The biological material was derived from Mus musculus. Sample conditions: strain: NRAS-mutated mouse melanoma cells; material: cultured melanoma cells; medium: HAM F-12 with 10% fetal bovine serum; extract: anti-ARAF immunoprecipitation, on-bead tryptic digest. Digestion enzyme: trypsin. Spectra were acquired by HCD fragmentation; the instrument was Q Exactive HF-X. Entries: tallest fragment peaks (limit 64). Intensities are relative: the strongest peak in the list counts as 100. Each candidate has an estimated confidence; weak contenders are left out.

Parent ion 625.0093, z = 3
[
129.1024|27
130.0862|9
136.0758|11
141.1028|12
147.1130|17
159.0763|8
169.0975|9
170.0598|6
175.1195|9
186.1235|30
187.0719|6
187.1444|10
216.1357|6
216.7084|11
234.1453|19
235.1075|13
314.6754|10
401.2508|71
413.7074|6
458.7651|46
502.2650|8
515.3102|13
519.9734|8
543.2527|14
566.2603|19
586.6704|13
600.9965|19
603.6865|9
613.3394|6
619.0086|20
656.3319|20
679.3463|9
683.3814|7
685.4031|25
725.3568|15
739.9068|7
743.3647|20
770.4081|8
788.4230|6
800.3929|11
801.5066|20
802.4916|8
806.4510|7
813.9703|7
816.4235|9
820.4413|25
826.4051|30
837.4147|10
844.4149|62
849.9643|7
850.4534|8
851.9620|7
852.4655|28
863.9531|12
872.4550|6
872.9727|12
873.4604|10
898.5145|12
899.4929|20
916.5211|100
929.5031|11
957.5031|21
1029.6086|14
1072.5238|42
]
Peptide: DAERAISTLN(deam)GLRLQSK
ID confidence: 0.98
PTMs: deamidation on N10 | Theoretical neutral mass: 1872.0065 Da | Mass error: -0.2 ppm | Intensity explained: 66% | Backbone bonds with an ion: 11 of 16 | Protein's organism: Mus musculus | Observed mass: 1872.006 Da | Order not fixed by the main ion series: R4-A5, G11-Q15
Peaks accounted for:
[
129.1024|27 = y1-H2O
130.0862|9 = y1-NH3
136.0758|11 = none
141.1028|12 = none
147.1130|17 = y1
159.0763|8 = a2
169.0975|9 = none
170.0598|6 = none
175.1195|9 = none
186.1235|30 = none
187.0719|6 = b2
187.1444|10 = none
216.1357|6 = y2-H2O
216.7084|11 = none
234.1453|19 = y2
235.1075|13 = none
314.6754|10 = none
401.2508|71 = y7(2+)
413.7074|6 = b8-H2O(2+)
458.7651|46 = y8(2+)
502.2650|8 = none
515.3102|13 = y9(2+)
519.9734|8 = y14(3+)
543.2527|14 = b5
566.2603|19 = none
586.6704|13 = y16(3+)
600.9965|19 = none
603.6865|9 = none
613.3394|6 = none
619.0086|20 = parent-H2O(3+)
656.3319|20 = b6
679.3463|9 = none
683.3814|7 = none
685.4031|25 = none
725.3568|15 = b7-H2O
739.9068|7 = none
743.3647|20 = b7
770.4081|8 = none
788.4230|6 = none
800.3929|11 = none
801.5066|20 = y7
802.4916|8 = none
806.4510|7 = none
813.9703|7 = none
816.4235|9 = a8
820.4413|25 = b15(2+)
826.4051|30 = b8-H2O
837.4147|10 = none
844.4149|62 = b8
849.9643|7 = none
850.4534|8 = none
851.9620|7 = none
852.4655|28 = none
863.9531|12 = b16(2+)
872.4550|6 = none
872.9727|12 = none
873.4604|10 = none
898.5145|12 = y8-H2O
899.4929|20 = y8-NH3
916.5211|100 = y8
929.5031|11 = a9
957.5031|21 = b9
1029.6086|14 = y9
1072.5238|42 = b10
]